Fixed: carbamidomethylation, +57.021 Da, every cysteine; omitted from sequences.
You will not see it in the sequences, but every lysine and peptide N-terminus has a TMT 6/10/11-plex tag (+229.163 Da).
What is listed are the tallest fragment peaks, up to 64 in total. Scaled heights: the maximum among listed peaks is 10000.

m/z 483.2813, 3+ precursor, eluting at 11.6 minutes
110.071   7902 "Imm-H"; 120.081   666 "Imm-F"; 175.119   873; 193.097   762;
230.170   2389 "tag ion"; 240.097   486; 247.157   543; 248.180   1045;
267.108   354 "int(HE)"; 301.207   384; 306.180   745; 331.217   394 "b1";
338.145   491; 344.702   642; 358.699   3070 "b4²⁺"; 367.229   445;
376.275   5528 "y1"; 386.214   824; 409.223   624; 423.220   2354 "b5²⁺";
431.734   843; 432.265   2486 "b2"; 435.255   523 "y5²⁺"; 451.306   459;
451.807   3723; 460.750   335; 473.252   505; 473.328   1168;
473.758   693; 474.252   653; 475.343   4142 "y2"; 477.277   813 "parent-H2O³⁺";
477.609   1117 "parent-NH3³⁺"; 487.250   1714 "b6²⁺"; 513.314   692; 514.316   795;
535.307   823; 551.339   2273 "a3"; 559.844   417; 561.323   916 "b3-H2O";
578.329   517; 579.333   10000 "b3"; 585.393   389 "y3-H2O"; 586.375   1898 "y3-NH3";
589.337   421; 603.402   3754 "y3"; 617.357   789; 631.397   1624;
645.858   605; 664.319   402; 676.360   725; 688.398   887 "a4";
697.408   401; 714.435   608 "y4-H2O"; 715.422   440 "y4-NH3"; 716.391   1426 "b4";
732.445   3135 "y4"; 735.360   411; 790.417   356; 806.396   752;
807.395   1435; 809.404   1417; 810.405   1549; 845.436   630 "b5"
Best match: TTFHEQVK
Match probability: 99%
Formula: C60[13C]8H108N14[15N]2O18
Explained intensity: 66%
Cleavages seen: 7 of 7
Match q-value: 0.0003
Precursor neutral mass: 1446.822 Da

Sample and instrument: In terms of species, the sample is from Thermochaetoides thermophila. Experimental condition: strain: CGMCC 3.17990; material: mycelium; medium: CCM medium; time: 3 days growth; temperature: 30, 50 and 55 °C mixed in one TMT set; fraction: 4. The peptides come from proteins digested with trypsin. Which instrument and fragmentation? Q Exactive Plus and HCD.